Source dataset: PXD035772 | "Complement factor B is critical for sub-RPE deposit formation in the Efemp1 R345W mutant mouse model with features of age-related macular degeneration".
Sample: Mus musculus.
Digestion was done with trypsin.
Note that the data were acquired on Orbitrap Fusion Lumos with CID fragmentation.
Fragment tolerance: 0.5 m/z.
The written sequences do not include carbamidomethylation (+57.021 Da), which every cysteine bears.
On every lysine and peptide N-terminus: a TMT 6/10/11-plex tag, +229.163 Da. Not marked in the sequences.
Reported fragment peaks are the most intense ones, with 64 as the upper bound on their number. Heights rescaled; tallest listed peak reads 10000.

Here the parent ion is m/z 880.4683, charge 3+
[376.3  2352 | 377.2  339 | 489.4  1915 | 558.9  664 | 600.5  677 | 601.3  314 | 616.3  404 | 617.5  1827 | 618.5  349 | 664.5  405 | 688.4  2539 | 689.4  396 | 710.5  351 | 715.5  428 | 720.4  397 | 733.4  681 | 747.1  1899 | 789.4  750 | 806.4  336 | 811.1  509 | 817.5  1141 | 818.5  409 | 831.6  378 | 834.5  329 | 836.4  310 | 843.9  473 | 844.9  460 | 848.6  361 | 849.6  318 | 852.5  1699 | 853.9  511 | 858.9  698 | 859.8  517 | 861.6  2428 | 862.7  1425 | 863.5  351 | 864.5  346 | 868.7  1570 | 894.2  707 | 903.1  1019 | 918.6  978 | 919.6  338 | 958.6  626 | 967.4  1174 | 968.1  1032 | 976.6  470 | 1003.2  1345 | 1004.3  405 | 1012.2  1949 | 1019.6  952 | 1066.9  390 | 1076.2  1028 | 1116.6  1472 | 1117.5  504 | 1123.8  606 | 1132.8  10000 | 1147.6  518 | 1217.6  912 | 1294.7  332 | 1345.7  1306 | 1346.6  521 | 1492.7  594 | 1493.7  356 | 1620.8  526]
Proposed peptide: LEESSNNLTQFQTTEAQLK 0.99
PTMs: only the fixed ones
Molecular formula: C108[13C]8H189N27[15N]2O40
Calculated monoisotopic mass: 2638.3856 Da
Matched intensity: 72%
Cleavages seen: 11 of 18
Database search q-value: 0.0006
Protein: Dystonin (Dst, Q91ZU6)
Residues: 4551-4569
Observed mass: 2638.383 Da
Stretches of unproven order: L1-L8
Ion assignments: 376.3 y1 | 377.2 y1 13C | 489.4 y2 | 617.5 y3 | 618.5 y3 13C | 664.5 b10-H2O++ | 688.4 y4 | 689.4 y4 13C | 747.1 b11++ | 811.1 b12++ | 817.5 y5 | 818.5 y5 13C | 852.5 b13-H2O++ | 861.6 b13++ | 903.1 b14-H2O++ | 918.6 y6 | 919.6 y6 13C | 967.4 b15-H2O++ or y15-H2O++ | 1003.2 b16-H2O++ | 1012.2 b16++ | 1019.6 y7 | 1076.2 b17++ | 1116.6 b8 | 1117.5 b8 13C | 1132.8 b18++ | 1147.6 y8 | 1217.6 b9 | 1294.7 y9 | 1345.7 b10 | 1346.6 b10 13C | 1492.7 b11 | 1493.7 b11 13C | 1620.8 b12